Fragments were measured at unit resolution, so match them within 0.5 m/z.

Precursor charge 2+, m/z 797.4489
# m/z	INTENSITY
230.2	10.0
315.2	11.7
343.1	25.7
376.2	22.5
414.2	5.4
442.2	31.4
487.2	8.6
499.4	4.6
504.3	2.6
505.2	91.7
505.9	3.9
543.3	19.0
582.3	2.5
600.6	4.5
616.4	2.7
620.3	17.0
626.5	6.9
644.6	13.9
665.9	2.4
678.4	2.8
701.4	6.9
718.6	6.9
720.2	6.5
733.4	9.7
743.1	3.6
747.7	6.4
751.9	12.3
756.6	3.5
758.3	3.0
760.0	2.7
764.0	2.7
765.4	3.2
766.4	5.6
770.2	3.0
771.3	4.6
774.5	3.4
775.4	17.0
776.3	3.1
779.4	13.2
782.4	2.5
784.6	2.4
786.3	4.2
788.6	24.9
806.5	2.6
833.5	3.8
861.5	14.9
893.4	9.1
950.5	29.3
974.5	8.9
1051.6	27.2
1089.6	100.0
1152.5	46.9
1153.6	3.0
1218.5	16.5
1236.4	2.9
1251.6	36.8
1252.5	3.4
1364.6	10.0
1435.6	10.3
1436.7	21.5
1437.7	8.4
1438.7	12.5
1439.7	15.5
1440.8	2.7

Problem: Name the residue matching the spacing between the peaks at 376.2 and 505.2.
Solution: A gap of 129.0 fits glutamate (E), residue mass 129.0.

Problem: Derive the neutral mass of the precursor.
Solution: (m/z − 1.00728) × 2 = 1592.883 Da.

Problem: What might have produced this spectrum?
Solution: [TMT6plex]-LVTTGC[Carbamidomethyl]IDEK[TMT6plex]
Est. probability: 99%
Could also be: none

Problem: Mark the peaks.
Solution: y1+ at 376.2, y2+ at 505.2, y3+ at 620.3, y4+ at 733.4, y5+ at 893.4, y6+ at 950.5, y7+ at 1051.6, y8+ at 1152.5, y9+ at 1251.6, b1+ at 343.1, b2+ at 442.2, b3+ at 543.3, b4+ at 644.6, b5+ at 701.4, b6+ at 861.5, b7+ at 974.5, b8+ at 1089.6, b9+ at 1218.5, y2-H2O+ at 487.2, a1+ at 315.2, a2+ at 414.2, a4+ at 616.4, a6+ at 833.5, precursor-H2O++ at 788.6, y8+ 13C at 1153.6, y9+ 13C at 1252.5

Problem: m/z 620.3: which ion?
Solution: The signal at m/z 620.3 corresponds to y3+, namely the last 3 residues (DEK), charge 1+.

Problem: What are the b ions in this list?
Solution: b1, b2, b3, b4, b5, b6, b7, b8 and b9.

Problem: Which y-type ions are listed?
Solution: y1, y2, y3, y4, y5, y6, y7, y8 and y9.